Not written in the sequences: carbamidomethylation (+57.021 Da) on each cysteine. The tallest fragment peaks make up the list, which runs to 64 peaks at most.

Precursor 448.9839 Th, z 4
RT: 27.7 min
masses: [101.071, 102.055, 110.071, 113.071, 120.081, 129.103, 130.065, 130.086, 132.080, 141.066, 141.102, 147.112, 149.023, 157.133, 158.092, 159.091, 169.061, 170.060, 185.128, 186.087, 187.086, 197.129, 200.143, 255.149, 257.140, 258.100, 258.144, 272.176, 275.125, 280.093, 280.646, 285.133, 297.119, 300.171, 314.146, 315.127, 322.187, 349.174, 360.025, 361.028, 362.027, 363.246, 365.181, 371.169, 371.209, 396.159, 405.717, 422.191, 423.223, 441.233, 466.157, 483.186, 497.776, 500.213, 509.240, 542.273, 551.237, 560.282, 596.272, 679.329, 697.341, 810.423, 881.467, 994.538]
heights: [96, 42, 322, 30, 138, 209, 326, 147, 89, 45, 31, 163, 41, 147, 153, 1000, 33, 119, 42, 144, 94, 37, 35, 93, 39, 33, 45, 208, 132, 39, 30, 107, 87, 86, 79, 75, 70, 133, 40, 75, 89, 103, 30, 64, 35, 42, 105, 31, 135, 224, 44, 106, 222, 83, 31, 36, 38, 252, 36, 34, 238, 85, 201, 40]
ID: NAQGEIWLAIHHFEK, probability 0.99
Molecular formula: C83H121N23O22
Calculated mass: 1791.9057 Da
Error: +0.5 ppm
Matched intensity: 80%
Backbone bonds with an ion: 11 of 14
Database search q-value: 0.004
Measured neutral mass: 1791.906 Da
Residues the ladder does not order: N1-A2, I6-W7, F13-E14
Peak identities: [(147.112, "y1"), (423.223, "y3"), (560.282, "y4"), (280.646, "y4²⁺"), (697.341, "y5"), (349.174, "y5²⁺"), (810.423, "y6"), (405.717, "y6²⁺"), (881.467, "y7"), (441.233, "y7²⁺"), (994.538, "y8"), (497.776, "y8²⁺"), (186.087, "b2"), (314.146, "b3"), (371.169, "b4"), (500.213, "b5"), (129.103, "y1-H2O"), (130.086, "y1-NH3"), (258.144, "y2-H2O"), (542.273, "y4-H2O"), (679.329, "y5-H2O"), (169.061, "b2-NH3"), (297.119, "b3-NH3"), (483.186, "b5-NH3"), (596.272, "b6-NH3"), (158.092, "a2"), (157.133, "int. LA-CO"), (185.128, "int. LA"), (257.140, "int. HF-CO"), (272.176, "int. IW-CO"), (275.125, "int. HH"), (285.133, "int. HF"), (300.171, "int. IW"), (315.127, "int. QGE"), (322.187, "int. AIH"), (371.209, "int. WLA"), (422.191, "int. HHF"), (551.237, "int. HHFE"), (101.071, "imm(Q)"), (102.055, "imm(E)"), (110.071, "imm(H)"), (120.081, "imm(F)"), (159.091, "imm(W)")]

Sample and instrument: Digest: trypsin. Mass spectrometer used: Q Exactive.